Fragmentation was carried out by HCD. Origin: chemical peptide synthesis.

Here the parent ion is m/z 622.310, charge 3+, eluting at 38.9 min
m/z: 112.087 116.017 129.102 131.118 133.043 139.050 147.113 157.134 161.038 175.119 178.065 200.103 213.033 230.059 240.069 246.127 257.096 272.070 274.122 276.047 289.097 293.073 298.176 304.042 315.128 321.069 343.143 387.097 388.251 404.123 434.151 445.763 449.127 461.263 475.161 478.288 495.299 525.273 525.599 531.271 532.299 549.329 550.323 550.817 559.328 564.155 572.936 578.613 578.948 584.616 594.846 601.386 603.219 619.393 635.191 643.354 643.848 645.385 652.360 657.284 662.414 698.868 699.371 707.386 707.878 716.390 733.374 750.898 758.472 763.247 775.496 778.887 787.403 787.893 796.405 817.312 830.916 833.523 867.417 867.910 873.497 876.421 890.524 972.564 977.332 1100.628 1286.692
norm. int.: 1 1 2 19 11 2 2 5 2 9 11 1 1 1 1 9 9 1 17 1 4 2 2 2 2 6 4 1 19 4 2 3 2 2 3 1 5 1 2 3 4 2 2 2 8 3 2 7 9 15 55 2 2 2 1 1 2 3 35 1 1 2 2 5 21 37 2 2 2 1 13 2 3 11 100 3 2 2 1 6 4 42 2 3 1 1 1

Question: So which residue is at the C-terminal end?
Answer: The residue is arginine (R).

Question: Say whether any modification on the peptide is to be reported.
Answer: Yes, list carbamidomethylation on C2 and carbamidomethylation on C3.

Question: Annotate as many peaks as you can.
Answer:
  175.119 y1
  478.288 y3
  549.329 y4
  662.414 y5
  775.496 y6
  388.251 y6^2
  890.524 y7
  445.763 y7^2
  495.299 y8^2
  559.328 y9^2
  594.846 y10^2
  652.360 y11^2
  716.390 y12^2
  796.405 y13^2
  531.271 y13^3
  876.421 y14^2
  584.616 y14^3
  274.122 b2
  434.151 b3
  461.263 y3-NH3
  532.299 y4-NH3
  645.385 y5-NH3
  758.472 y6-NH3
  873.497 y7-NH3
  972.564 y8-NH3
  1100.628 y9-NH3
  550.323 y9-H2O^2
  550.817 y9-NH3^2
  1286.692 y11-NH3
  643.354 y11-H2O^2
  643.848 y11-NH3^2
  707.386 y12-H2O^2
  707.878 y12-NH3^2
  787.403 y13-H2O^2
  787.893 y13-NH3^2
  867.417 y14-H2O^2
  867.910 y14-NH3^2
  246.127 a2
  200.103 internal-AQ
  289.097 internal-C[Carbamidomethyl]Q
  293.073 internal-C[Carbamidomethyl]C[Carbamidomethyl]-CO
  315.128 internal-QDA
  321.069 internal-C[Carbamidomethyl]C[Carbamidomethyl]
  404.123 internal-C[Carbamidomethyl]QD
  449.127 internal-C[Carbamidomethyl]C[Carbamidomethyl]Q
  475.161 internal-C[Carbamidomethyl]QDA
  564.155 internal-C[Carbamidomethyl]C[Carbamidomethyl]QD
  112.087 imm. R-NH3
  133.043 imm. C(cam)

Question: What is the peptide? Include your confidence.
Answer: IC[Carbamidomethyl]C[Carbamidomethyl]QDAQVDLLAFRR
Probability correct: 0.99